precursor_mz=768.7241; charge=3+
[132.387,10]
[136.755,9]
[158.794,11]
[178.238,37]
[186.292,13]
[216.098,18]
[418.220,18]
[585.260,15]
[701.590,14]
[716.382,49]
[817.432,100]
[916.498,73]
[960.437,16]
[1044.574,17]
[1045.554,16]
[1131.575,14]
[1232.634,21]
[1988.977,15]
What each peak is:
817.432  y7
916.498  y8
716.382  y6
1232.634  y11
418.220  y3
216.098  int SQ
1131.575  y10
Candidates, best first: {"SASKEEQAQITSQVTGQIGWR": "90%"}
Modifications: none
Molecular formula: C97H158N30O35
Calculated monoisotopic mass: 2303.1506 Da
Mass error: -0.1 ppm
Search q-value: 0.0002
Protein: AP-2 complex subunit mu (LOC118268893, A0A2H1WBL6)
Species: Spodoptera frugiperda
Residues the ladder does not order: S1-I10, S12-Q13, G16-I18, G19-R21

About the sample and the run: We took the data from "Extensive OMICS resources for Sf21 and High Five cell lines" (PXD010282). Species listed for the study: Spodoptera frugiperda and Trichoplusia ni. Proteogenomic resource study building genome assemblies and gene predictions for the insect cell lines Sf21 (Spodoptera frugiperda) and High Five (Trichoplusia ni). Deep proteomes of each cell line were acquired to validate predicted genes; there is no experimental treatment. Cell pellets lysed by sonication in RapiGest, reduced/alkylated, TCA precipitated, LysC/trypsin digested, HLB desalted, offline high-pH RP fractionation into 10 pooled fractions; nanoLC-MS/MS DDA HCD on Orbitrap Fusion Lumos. Experimental condition: strain: High Five; material: cells; extract: tryptic peptides, high pH reversed-phase prefractionated; method: MaxQuant Andromeda peak list, HCD FTMS. Digested with trypsin. Fragment m/z values are singly charged equivalents where a charge could be assigned, and as recorded otherwise.